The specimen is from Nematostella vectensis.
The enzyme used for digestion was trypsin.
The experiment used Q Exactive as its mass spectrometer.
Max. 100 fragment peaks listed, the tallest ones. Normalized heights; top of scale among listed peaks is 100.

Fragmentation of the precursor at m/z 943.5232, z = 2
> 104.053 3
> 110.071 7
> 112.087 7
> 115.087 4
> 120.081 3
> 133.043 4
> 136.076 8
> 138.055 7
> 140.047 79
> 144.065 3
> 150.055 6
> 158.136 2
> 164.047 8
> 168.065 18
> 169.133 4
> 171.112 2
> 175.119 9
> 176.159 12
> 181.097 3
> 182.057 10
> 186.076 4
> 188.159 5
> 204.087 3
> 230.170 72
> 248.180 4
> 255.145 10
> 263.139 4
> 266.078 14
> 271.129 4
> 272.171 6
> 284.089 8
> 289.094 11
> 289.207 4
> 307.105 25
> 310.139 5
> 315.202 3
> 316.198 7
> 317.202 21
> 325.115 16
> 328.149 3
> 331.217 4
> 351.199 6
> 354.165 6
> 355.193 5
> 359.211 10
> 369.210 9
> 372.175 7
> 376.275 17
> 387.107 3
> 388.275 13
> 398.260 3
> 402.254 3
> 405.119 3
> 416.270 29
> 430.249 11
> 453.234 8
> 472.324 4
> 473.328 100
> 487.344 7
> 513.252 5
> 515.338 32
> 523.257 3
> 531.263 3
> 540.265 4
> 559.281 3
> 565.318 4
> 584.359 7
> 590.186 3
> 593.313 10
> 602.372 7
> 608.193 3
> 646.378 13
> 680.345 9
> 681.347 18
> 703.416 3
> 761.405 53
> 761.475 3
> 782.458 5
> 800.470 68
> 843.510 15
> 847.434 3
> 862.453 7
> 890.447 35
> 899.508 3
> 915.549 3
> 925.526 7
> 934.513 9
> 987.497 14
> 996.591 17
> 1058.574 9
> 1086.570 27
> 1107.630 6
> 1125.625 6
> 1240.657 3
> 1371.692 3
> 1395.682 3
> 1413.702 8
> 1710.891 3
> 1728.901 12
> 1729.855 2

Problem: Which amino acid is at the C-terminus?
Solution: Lysine, symbol K.

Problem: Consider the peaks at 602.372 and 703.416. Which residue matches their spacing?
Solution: The gap comes to 101.044. The residue that fits is threonine (T), residue mass 101.048.

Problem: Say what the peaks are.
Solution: imm(M) 104.053, tag ion 230.170, a1 289.207, PTE-H2O internal 310.139, b1 317.202, PTE internal 328.149, y1 376.275, a2 388.275, b2-H2O 398.260, b2 416.270, y2 473.328, a3 487.344, b3 515.338, y3-H2O 584.359, y3 602.372, b4 646.378, y4 703.416, b5 761.405, y5-H2O 782.458, y5 800.470, a6 862.453, b6 890.447, p-H2O++ 934.513, b7 987.497, y7 996.591, a8 1058.574, b8 1086.570, y8-H2O 1107.630, y8 1125.625, y9 1240.657, y10 1371.692, b11 1413.702

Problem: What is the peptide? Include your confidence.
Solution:
* (+229.16)-SVVMDEPVPTEPK(+229.16), probability 99%

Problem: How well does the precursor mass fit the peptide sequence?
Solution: Taking 943.5209 as the calculated m/z, the error equals +2.4 ppm.

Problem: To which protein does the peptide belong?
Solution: Protein FAM114A2 (NEMVEDRAFT_v1g79947, A7RFE5), residues 57 to 69.